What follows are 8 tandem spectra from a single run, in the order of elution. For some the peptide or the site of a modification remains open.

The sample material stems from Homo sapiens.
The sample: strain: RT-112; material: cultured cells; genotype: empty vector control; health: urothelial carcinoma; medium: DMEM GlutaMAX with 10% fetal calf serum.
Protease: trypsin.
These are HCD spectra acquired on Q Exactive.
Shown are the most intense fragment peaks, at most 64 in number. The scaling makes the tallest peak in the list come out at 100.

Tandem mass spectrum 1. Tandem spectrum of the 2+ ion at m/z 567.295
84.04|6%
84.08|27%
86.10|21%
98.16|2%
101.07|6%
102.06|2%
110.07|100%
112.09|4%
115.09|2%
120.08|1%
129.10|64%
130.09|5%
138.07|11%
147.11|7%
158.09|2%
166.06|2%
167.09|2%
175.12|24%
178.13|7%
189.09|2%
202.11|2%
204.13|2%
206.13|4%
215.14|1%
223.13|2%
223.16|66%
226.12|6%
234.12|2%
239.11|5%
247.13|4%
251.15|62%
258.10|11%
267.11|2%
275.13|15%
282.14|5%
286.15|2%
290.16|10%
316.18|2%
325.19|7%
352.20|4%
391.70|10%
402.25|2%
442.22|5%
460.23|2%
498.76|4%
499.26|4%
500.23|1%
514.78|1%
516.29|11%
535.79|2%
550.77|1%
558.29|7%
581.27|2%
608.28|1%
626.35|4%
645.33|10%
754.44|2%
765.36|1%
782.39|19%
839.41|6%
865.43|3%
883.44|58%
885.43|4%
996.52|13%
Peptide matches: {"HLTHENVQR": "confident, 99%"}
Explained peaks: 84.04 (E-H2O immonium), 86.10 (L/I immonium), 101.07 (Q immonium), 102.06 (E immonium), 110.07 (H immonium), 112.09 (R-NH3 immonium), 158.09 (y1-NH3), 175.12 (y1), 215.14 (internal LT), 223.16 (a2), 239.11 (internal TH), 251.15 (b2), 267.11 (internal HE), 286.15 (y2-NH3), 352.20 (b3), 391.70 (y6 2+), 402.25 (y3), 442.22 (y7 2+), 498.76 (y8 2+), 499.26 (y4-NH3), 516.29 (y4), 558.29 (parent-H2O 2+), 645.33 (y5), 765.36 (y6-NH3), 782.39 (y6), 865.43 (y7-H2O), 883.44 (y7), 996.52 (y8)

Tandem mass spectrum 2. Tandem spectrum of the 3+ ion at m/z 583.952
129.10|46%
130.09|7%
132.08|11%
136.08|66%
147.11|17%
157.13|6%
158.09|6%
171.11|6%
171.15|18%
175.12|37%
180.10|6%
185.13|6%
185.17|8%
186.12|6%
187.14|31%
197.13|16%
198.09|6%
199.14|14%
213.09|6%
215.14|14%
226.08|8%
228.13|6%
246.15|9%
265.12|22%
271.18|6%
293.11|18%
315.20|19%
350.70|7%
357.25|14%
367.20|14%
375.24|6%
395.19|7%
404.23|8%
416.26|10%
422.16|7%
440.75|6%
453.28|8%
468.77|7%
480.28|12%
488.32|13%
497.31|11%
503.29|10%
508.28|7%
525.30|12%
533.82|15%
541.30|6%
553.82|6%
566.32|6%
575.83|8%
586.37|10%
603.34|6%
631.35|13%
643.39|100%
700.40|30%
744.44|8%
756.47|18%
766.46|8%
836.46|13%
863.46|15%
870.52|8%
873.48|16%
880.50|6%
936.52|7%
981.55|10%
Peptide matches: {"NQEDNTGKYPDIISR": "fairly confident, 90%"}
Explained peaks: 136.08 (Y immonium), 158.09 (y1-NH3), 175.12 (y1), 226.08 (b2-NH3), 350.70 (y6 2+), 375.24 (y3), 488.32 (y4), 603.34 (y5), 700.40 (y6), 863.46 (y7)

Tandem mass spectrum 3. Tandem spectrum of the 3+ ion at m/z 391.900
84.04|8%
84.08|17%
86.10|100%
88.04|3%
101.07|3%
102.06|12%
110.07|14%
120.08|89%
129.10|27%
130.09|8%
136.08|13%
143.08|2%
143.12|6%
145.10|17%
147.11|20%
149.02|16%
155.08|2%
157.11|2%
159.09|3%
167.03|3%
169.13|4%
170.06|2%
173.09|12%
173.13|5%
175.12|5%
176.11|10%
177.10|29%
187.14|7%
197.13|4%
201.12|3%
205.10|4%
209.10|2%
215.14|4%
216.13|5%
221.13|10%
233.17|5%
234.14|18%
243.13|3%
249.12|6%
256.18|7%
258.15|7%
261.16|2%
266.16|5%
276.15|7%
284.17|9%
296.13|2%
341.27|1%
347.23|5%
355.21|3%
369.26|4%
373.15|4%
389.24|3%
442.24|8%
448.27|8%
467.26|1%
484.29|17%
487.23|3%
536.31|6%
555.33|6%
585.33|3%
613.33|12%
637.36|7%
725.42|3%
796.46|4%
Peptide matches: {"RVLDELTLSK": "confident, 99%"}
Explained peaks: 84.04 (E-H2O immonium), 84.08 (K-NH3 immonium), 86.10 (L/I immonium), 88.04 (D immonium), 102.06 (E immonium), 120.08 (b2-NH3 2+), 129.10 (y1-H2O), 130.09 (y1-NH3), 147.11 (y1), 173.13 (internal LS-CO), 187.14 (internal LT-CO), 197.13 (internal LT-H2O), 201.12 (internal LS), 215.14 (internal LT), 216.13 (y2-H2O), 234.14 (y2), 243.13 (internal EL), 256.18 (b2), 341.27 (a3), 347.23 (y3), 369.26 (b3), 448.27 (y4), 467.26 (b4-NH3), 484.29 (b4), 613.33 (b5)

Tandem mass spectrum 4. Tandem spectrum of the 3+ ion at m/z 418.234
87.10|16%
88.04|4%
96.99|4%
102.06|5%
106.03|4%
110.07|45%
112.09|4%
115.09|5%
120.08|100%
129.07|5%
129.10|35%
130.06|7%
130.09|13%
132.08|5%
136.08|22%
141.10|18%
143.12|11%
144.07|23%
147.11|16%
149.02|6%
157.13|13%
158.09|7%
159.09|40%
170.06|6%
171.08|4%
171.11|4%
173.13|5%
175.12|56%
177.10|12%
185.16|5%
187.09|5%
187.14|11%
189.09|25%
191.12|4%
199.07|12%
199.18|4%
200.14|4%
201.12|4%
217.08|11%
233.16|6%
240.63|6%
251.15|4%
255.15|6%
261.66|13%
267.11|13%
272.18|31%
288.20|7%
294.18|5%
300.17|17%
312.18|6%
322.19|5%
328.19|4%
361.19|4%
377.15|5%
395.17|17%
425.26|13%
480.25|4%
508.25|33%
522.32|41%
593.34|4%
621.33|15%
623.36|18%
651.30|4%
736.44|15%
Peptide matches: {"DTLWLTPLHR picked at isotope +1": "leaning, 70%", "DSKWLTPLHR": "doubtful, 20%"}
Another sequence also explains some of the peaks.
Explained peaks for the first candidate: 88.04 (a1), 110.07 (H immonium), 112.09 (R-NH3 immonium), 158.09 (y1-NH3), 159.09 (W immonium), 175.12 (y1), 189.09 (a2), 199.07 (b2-H2O), 217.08 (b2), 261.66 (y4 2+), 312.18 (y2), 425.26 (y3), 522.32 (y4), 623.36 (y5), 736.44 (y6)

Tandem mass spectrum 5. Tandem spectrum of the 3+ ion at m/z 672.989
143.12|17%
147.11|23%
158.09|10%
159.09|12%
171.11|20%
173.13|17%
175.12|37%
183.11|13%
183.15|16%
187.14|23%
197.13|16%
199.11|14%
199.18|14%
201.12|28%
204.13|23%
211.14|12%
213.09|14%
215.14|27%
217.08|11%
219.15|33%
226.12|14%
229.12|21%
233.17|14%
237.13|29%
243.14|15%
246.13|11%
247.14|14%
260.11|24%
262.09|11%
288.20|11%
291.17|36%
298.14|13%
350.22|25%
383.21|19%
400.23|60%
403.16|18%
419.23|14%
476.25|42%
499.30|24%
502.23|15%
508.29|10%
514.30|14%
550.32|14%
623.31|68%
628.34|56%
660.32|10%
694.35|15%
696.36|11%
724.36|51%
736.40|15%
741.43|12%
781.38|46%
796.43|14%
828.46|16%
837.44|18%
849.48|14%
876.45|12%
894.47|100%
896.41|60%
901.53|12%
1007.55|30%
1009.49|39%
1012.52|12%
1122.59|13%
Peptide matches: {"VC(+57.02)LEITEDGGDSIEVPGAR": "fairly confident, 90%"}
Explained peaks: 158.09 (y1-NH3), 175.12 (y1), 260.11 (b2), 383.21 (y4-NH3), 400.23 (y4), 499.30 (y5), 502.23 (b4), 628.34 (y6), 741.43 (y7), 828.46 (y8)
Further peaks fit a co-eluting peptide: VHLSTGELGIIDSAFGQSGK [z=3] - 147.11 (y1), 204.13 (y2), 237.13 (b2), 291.17 (y3), 350.22 (b3), 419.23 (y4), 476.25 (y5), 623.31 (y6), 694.35 (y7), 724.36 (b7), 781.38 (y8), 837.44 (b8), 894.47 (b9), 896.41 (y9), 1007.55 (b10), 1009.49 (y10)

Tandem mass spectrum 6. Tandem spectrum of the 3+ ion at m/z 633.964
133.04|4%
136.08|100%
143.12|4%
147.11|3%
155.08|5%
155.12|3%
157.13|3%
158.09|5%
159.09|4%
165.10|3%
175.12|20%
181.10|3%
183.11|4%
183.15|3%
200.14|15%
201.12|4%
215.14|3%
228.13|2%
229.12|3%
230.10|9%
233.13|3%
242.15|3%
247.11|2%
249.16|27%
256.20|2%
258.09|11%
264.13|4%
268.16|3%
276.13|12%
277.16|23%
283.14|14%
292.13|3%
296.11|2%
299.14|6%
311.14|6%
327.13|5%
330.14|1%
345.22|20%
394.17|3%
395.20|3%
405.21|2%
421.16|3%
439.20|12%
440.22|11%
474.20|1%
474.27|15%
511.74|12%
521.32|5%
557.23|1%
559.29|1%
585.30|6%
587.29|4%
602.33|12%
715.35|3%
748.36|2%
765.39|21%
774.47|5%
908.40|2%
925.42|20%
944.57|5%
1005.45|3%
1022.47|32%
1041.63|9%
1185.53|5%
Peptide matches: {"LYYFQYPC(+57.02)YQEGLR": "confident, 99%"}
Explained peaks: 133.04 (C(cam) immonium), 136.08 (Y immonium), 158.09 (y1-NH3), 175.12 (y1), 230.10 (internal PC(+57.02)-CO), 249.16 (a2), 258.09 (internal PC(+57.02)), 264.13 (internal QY-CO), 276.13 (internal FQ), 277.16 (b2), 283.14 (internal YF-CO), 292.13 (internal QY), 299.14 (internal YY-CO), 311.14 (internal YF), 327.13 (internal YY), 345.22 (y3), 421.16 (internal YPC(+57.02)), 439.20 (internal YFQ), 440.22 (b3), 474.20 (internal YYF), 474.27 (y4), 511.74 (y8 2+), 585.30 (y5-NH3), 587.29 (b4), 602.33 (y5), 715.35 (b5), 748.36 (y6-NH3), 765.39 (y6), 908.40 (y7-NH3), 925.42 (y7), 1005.45 (y8-NH3), 1022.47 (y8), 1185.53 (y9)

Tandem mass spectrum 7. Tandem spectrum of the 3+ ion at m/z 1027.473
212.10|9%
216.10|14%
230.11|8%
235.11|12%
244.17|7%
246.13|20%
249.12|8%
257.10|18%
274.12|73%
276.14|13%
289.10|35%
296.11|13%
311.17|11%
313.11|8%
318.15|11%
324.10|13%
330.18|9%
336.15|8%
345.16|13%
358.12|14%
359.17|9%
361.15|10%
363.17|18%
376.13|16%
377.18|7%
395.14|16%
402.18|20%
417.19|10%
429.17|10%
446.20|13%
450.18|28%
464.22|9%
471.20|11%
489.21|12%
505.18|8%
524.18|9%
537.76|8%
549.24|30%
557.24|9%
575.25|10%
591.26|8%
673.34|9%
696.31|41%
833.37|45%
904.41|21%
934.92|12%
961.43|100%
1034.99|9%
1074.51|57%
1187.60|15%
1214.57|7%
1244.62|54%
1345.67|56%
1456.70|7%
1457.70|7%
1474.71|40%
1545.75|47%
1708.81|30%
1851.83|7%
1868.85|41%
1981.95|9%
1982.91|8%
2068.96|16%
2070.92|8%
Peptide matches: {"LC(+57.02)QSFQTFSIC(+57.02)YAETGLLGAHFVC(+57.02)DR": "confident, 99%"}
Explained peaks: 212.10 (internal QT-H2O), 216.10 (internal QS), 230.11 (internal QT), 235.11 (internal SF), 246.13 (a2), 249.12 (internal TF), 274.12 (b2), 276.14 (internal FQ), 289.10 (internal C(+57.02)Q), 296.11 (internal C(+57.02)Y-CO), 318.15 (internal TFS-H2O), 324.10 (internal C(+57.02)Y), 336.15 (internal TFS), 345.16 (internal QSF-H2O), 358.12 (internal C(+57.02)QS-H2O), 359.17 (internal FQT-H2O), 361.15 (internal SIC(+57.02)), 363.17 (internal QSF), 376.13 (internal C(+57.02)QS), 377.18 (internal FQT), 395.14 (internal C(+57.02)YA), 402.18 (b3), 417.19 (y6 2+), 450.18 (y3), 464.22 (internal SFQT), 471.20 (b4-H2O), 489.21 (b4), 537.76 (y9 2+), 549.24 (y4), 673.34 (y12 2+), 696.31 (y5), 833.37 (y6), 904.41 (y7), 934.92 (y16 2+), 961.43 (y8), 1034.99 (y18 2+), 1074.51 (y9), 1187.60 (y10), 1244.62 (y11), 1345.67 (y12), 1456.70 (y13-H2O), 1457.70 (y13-NH3), 1474.71 (y13), 1545.75 (y14), 1708.81 (y15), 1851.83 (y16-NH3), 1868.85 (y16), 2068.96 (y18)

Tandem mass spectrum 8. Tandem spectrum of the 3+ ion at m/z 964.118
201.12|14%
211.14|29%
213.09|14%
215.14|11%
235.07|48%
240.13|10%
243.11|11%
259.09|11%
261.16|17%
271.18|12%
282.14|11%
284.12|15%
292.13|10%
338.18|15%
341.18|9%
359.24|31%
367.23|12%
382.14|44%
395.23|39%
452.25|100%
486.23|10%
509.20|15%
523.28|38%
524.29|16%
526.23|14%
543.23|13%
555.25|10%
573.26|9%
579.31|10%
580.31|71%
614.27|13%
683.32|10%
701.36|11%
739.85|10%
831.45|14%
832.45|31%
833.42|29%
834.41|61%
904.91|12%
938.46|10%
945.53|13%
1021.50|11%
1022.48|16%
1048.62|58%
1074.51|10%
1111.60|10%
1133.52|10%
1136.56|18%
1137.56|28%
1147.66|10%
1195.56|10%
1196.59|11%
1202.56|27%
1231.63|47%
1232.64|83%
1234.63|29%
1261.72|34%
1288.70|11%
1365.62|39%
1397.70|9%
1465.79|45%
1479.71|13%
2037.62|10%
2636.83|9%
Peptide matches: {"DPANQVTGWLDGSAIYGSSHSWSDALR": "fairly confident, 90%"}
Explained peaks: 213.09 (b2), 271.18 (y2-NH3), 284.12 (b3), 359.24 (y3), 486.23 (y8 2+), 509.20 (b5-NH3), 526.23 (b5), 573.26 (y10 2+), 683.32 (y12 2+), 739.85 (y13 2+), 834.41 (y7), 904.91 (y17 2+), 1074.51 (y20-NH3 2+), 1133.52 (y21 2+), 1202.56 (y11), 1365.62 (y12)